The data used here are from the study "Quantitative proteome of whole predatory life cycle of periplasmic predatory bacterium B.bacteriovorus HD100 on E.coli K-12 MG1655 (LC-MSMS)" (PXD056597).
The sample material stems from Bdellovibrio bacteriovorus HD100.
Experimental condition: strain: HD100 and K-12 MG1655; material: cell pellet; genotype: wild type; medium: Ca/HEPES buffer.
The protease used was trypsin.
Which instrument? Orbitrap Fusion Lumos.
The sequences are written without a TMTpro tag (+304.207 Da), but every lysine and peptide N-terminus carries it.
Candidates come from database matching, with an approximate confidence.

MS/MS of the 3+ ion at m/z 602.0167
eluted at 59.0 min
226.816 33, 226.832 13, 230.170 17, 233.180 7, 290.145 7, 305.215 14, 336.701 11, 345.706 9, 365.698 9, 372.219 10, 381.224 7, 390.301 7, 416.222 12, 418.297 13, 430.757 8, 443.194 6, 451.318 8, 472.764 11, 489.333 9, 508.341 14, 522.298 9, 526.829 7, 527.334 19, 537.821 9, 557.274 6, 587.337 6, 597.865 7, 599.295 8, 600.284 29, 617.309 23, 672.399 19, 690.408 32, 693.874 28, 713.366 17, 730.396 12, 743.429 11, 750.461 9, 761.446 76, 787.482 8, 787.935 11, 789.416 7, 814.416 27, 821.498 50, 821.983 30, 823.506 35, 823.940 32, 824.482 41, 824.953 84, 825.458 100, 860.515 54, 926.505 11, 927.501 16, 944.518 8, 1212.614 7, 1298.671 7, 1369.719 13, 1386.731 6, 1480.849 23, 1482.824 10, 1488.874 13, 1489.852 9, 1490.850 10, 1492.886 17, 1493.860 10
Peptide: IAGGSAVITLGGGRDR
Chance of being right: 99%
PTMs: only the fixed ones; Elemental formula: C70[13C]7H135N23[15N]2O24; Precursor error: -0.3 ppm; Backbone bonds with an ion: 9 of 15; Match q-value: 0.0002; Protein match: Protein translocase subunit SecD (secD, Q6MKZ2); Protein positions: 345-360; Species: Bdellovibrio bacteriovorus; Observed mass: 1803.028 Da; Stretches of unproven order: G3-S5, G11-R14, D15-R16
Assignments: 290.145 y2 | 305.215 tag ion | 365.698 y7++ | 390.301 a1 | 416.222 y8++ | 418.297 b1 | 472.764 y9++ | 489.333 b2 | 522.298 y10++ | 599.295 y6-H2O | 600.284 y6-NH3 | 617.309 y6 | 672.399 b5-H2O | 690.408 b5 | 693.874 y15++ | 713.366 y7-NH3 | 730.396 y7 | 743.429 b6-H2O | 761.446 b6 | 814.416 y8-NH3 | 860.515 b7 | 926.505 y9-H2O | 927.501 y9-NH3 | 944.518 y9 | 1298.671 y14-NH3 | 1369.719 y15-NH3 | 1386.731 y15